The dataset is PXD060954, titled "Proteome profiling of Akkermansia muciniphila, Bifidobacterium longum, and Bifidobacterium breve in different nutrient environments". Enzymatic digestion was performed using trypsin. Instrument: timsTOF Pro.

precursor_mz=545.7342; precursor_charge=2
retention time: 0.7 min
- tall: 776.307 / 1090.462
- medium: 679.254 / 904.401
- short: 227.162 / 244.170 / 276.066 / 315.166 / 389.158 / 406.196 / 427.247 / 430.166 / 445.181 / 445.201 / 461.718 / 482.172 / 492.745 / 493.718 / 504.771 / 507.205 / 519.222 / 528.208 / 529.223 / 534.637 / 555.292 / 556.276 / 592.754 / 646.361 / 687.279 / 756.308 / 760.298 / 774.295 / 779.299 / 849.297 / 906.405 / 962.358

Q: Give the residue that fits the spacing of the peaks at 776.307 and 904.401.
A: Gap: 128.094 | Match: lysine (K) | Residue mass: 128.095

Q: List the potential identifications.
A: GEKPC(cam)DC(cam)PK
Probability correct: 99%

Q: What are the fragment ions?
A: b3 (315.166); y4 (519.222); y5 (679.254); b6 (687.279); y6 (776.307); y7 (904.401); p (1090.462)

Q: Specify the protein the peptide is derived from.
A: Metallothionein (Amuc_1311, B2URQ0), residues 65 to 73.